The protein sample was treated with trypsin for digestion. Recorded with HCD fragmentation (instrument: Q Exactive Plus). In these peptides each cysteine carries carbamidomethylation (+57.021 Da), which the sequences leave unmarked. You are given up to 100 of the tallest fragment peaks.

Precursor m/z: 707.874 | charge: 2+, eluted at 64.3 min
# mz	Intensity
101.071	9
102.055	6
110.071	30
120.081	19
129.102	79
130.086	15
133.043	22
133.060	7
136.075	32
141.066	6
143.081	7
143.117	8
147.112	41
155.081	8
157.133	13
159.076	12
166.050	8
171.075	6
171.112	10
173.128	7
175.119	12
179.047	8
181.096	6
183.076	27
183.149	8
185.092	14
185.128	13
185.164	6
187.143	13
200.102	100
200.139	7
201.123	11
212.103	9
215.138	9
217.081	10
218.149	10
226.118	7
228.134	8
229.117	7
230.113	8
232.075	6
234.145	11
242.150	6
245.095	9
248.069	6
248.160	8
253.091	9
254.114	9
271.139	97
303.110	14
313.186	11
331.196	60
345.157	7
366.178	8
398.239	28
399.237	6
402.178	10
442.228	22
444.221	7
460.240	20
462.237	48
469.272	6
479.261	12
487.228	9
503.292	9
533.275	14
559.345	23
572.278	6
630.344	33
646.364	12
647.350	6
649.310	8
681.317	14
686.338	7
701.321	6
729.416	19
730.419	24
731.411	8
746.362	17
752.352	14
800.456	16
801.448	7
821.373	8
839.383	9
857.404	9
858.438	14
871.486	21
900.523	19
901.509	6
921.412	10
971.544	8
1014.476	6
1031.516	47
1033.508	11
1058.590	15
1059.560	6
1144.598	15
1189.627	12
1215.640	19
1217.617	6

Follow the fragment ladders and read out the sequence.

Precursor record: m/z 707.874 | charge 2+ | neutral mass 1413.733 Da.

y ladder as read from the C-terminus, with water plus a proton (19.018) as the base:
y1 147.112: +128.094 = K
y2 234.145: +87.033 = S
y3 331.196: +97.051 = P
y4 460.240: +129.044 = E
y6 630.344: +170.104 = maybe A + V, or G + L/I; order not shown
y7 729.416: +99.072 = V
y8 800.456: +71.040 = A
y9 871.486: +71.030 = A
y10 1031.516: +160.030 = C(+57.02)
y11 1144.598: +113.082 = L/I
y12 1215.640: +71.042 = A
From: last y ion; to: whole peptide (MH+); difference: 199.10 = maybe A + Q; order not shown

Start at 1.007 (a proton) and follow the b series from the N-terminus:
b2 200.102: +199.095 = maybe A + Q; order not shown
b3 271.139: +71.037 = A

Result: <gap 199.095>ALCAAV<gap 170.104>EPSK, incomplete where a mass is shown. Mass does not tell L from I, so L stands for either.

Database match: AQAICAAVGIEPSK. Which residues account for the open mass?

199.095: AQ, 199.096 by calculation
170.104: GI, 170.106 by calculation
The peptide's calculated mass is 1413.729 Da.

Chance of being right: 99%
Assigned peaks: 200.102 b2, 271.139 b3, 129.102 y1-H2O, 331.196 y3, 1031.516 y10, 147.112 y1, 630.344 y6, 183.076 b2-NH3, 133.043 C(cam) immonium, 442.228 y4-H2O, 871.486 y9, 460.240 y4, 1215.640 y12, 729.416 y7, 800.456 y8, 1144.598 y11, 130.086 y1-NH3, 303.110 internal CAA, 313.186 y3-H2O, 234.145 y2, 402.178 internal CAAV, 101.071 Q immonium, 254.114 b3-NH3, 228.134 internal AVG, 345.157 internal AIC, 102.055 E immonium, 242.150 internal AAV